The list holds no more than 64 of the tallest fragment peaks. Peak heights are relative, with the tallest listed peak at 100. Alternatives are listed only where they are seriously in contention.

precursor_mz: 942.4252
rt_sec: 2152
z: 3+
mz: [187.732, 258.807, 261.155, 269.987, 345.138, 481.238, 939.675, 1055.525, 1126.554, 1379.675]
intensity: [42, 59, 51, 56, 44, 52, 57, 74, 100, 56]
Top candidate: ASEGKDM(+15.99)AELFDM(+15.99)KNAGAIAFGDYNK - 60%
Measured neutral mass: 2824.254 Da
Explained peaks:
- y2, 261.155
- b4, 345.138
- y10, 1055.525
- y11, 1126.554

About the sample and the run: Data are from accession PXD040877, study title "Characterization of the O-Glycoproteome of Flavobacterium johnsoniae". This sample is of Flavobacterium johnsoniae UW101 origin. Sample conditions: strain: UW101; extract: SDS-PAGE gel bands, trypsin digest. Proteins were cut into peptides with trypsin. Acquisition was done on Orbitrap Fusion Lumos.